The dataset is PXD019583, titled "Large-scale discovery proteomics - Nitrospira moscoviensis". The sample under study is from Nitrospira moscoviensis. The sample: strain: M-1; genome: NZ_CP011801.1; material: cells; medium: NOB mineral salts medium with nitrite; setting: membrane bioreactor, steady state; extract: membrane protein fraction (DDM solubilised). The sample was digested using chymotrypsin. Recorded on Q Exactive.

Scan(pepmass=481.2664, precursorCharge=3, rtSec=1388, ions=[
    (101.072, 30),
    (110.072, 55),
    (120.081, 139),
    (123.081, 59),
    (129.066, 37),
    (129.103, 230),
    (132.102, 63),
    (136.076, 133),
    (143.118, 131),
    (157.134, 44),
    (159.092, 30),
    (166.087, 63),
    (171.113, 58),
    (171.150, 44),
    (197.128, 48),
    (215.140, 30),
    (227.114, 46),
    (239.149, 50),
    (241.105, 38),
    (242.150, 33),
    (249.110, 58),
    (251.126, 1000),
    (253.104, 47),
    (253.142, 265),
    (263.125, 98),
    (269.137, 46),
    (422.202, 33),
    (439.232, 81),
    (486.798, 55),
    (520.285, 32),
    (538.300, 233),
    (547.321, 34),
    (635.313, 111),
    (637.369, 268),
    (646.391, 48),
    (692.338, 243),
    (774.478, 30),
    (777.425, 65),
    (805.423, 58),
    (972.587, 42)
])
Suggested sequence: SRYLDGIVVRTY (confidence 99%)
Formula: C65H104N18O19 | Monoisotopic mass: 1440.7725 Da | Bond coverage: 6 of 11 | Source protein: Ornithine carbamoyltransferase (argF, A0A0K2G776) | Organism: Nitrospira moscoviensis | Neutral mass: 1440.777 Da | Order not shown by the fragments: S1-L4, R10-Y12
Labelled peaks: imm Y at 136.08 | b2-NH3 at 227.11 | y3-NH3 at 422.20 | y3 at 439.23 | b4 at 520.29 | y4 at 538.30 | b5 at 635.31 | y5 at 637.37 | b6 at 692.34 | a7 at 777.43 | b7 at 805.42